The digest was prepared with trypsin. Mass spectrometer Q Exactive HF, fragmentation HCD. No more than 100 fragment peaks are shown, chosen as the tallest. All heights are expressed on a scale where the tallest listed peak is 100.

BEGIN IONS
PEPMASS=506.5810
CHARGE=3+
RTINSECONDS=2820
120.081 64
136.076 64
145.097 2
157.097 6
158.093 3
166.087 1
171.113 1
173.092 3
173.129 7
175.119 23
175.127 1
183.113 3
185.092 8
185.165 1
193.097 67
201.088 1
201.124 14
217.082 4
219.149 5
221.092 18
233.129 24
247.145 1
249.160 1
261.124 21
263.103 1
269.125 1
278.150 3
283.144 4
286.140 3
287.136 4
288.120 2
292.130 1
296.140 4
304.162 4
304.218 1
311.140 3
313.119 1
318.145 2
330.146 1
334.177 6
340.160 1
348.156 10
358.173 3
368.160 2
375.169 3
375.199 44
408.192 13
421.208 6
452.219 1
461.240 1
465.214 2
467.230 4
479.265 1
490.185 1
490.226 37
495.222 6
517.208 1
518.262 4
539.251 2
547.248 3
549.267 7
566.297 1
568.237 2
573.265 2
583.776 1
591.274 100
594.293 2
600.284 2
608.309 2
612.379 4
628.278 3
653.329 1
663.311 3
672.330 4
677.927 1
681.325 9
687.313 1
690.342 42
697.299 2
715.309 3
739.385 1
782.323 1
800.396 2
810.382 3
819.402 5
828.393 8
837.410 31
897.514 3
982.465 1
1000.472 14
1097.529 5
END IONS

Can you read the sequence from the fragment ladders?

The neutral mass of the precursor (m/z 506.5810, 3+) is 1516.721 Da.

The y series goes from the C-terminus, and its starting value is water plus a proton (19.018):
y1 175.119: +156.101 = R
y2 304.162: +129.043 = E
y3 375.199: +71.037 = A
y4 490.226: +115.027 = D
y5 591.274: +101.048 = T
y6 690.342: +99.068 = V
y7 837.410: +147.068 = F
y8 1000.472: +163.062 = Y
y9 1097.529: +97.057 = P
The gap from the last y ion to the whole peptide (MH+) is 420.20, which corresponds to residues left unassigned

From the N-terminus, the b series, with one proton (1.007) as its origin:
b2 221.092: +220.085 = a gap (could be G + Y, in either order)
b3 334.177: +113.085 = L/I
b4 421.208: +87.031 = S
b5 518.262: +97.054 = P
b6 681.325: +163.063 = Y
b7 828.393: +147.068 = F

Result: [gap 220.085]LSPYFVTDAER, incomplete where a mass is shown. L is written for L/I.

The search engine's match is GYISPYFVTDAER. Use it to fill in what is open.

GY accounts for the 220.085 gap (calc. 220.085).
Its calculated mass is 1516.720 Da, and the precursor gives 1516.721.

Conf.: 0.99
Peak assignments: 175.119 (y1 +R), 304.162 (y2 +E), 375.199 (y3 +A), 490.226 (y4 +D), 591.274 (y5 +T), 296.140 (y5^2+), 690.342 (y6 +V), 837.410 (y7 +F), 1000.472 (y8 +Y), 1097.529 (y9 +P), 549.267 (y9^2+), 221.092 (b2 +GY), 334.177 (b3 +I), 421.208 (b4 +S), 518.262 (b5 +P), 681.325 (b6 +Y), 828.393 (b7 +F), 158.093 (y1-NH3), 287.136 (y2-NH3), 358.173 (y3-NH3), 573.265 (y5-H2O), 672.330 (y6-H2O), 819.402 (y7-H2O), 982.465 (y8-H2O), 583.776 (y10-H2O^2+), 663.311 (b6-H2O), 810.382 (b7-H2O), 193.097 (a2), 653.329 (a6), 800.396 (a7), 157.097 (SP-CO internal), 173.092 (AE-CO internal), 173.129 (IS-CO internal), 183.113 (IS-H2O internal), 185.092 (SP internal), 201.088 (AE internal), 201.124 (IS internal), 217.082 (TD internal), 219.149 (FV-CO internal), 233.129 (PY-CO internal), 247.145 (FV internal), 261.124 (PY internal), 283.144 (YF-CO internal), 288.120 (TDA internal), 311.140 (YF internal), 330.146 (SPY-H2O internal), 348.156 (SPY internal), 408.192 (PYF internal), 461.240 (YISP internal), 495.222 (SPYF internal), 608.309 (PYFVT internal), 120.081 (immonium F), 136.076 (immonium Y)